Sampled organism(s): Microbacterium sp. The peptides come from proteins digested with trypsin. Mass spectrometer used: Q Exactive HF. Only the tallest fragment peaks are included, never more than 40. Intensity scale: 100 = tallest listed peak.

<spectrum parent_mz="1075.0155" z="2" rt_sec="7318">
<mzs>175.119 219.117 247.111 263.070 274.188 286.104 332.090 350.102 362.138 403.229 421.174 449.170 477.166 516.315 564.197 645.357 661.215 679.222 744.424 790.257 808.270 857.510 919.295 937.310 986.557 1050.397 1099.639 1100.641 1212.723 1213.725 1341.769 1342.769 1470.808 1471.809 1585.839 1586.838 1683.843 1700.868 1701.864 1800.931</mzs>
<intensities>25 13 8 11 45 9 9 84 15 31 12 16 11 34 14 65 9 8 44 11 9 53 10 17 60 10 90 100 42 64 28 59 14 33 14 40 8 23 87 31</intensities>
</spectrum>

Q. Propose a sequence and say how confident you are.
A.
- SDM[+15.9949]VDDEEILELVELEVR: almost certain

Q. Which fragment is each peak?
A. y1 at 175.119; internal-M[+15.9949]V-28 at 219.117; internal-M[+15.9949]V at 247.111; internal-DM[+15.9949] at 263.070; y2 at 274.188; b3-64 at 286.104; b3-18 at 332.090; b3 at 350.102; internal-DM[+15.9949]V at 362.138; y3 at 403.229; a4 at 421.174; b4 at 449.170; internal-DM[+15.9949]VD at 477.166; y4 at 516.315; b5 at 564.197; y5 at 645.357; b6-18 at 661.215; b6 at 679.222; y6 at 744.424; b7-18 at 790.257; b7 at 808.270; y7 at 857.510; b8-18 at 919.295; b8 at 937.310; y8 at 986.557; b9 at 1050.397; y9 at 1099.639; y9 13C at 1100.641; y10 at 1212.723; y11 at 1341.769; y12 at 1470.808; y13 at 1585.839; y14-17 at 1683.843; y14 at 1700.868